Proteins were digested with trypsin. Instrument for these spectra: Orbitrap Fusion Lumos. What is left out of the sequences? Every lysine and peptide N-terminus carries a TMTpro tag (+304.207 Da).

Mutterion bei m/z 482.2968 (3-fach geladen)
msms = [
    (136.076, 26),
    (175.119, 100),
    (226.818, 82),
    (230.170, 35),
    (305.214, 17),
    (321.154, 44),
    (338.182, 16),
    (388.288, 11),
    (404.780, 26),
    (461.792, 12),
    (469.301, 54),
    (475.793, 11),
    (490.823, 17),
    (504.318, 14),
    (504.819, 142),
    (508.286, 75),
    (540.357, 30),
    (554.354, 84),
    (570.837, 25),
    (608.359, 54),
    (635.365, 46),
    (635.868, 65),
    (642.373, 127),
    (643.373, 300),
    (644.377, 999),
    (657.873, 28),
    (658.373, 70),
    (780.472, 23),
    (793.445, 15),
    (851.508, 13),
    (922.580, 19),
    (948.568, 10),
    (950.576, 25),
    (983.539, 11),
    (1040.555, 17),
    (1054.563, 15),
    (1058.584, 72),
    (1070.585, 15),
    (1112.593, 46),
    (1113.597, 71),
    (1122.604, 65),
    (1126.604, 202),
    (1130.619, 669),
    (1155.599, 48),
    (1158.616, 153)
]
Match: AKQ(+0.98)AVYR
Match confidence: 80%
Neutral mass: 1443.869 Da
What each peak is: 136.076 [Imm-Y], 175.119 [y1], 305.214 [cleaved tag], 321.154 [y2-NH3], 338.182 [y2], 404.780 [b2++], 469.301 [b3++], 504.819 [b4++], 508.286 [y4], 554.354 [b5++]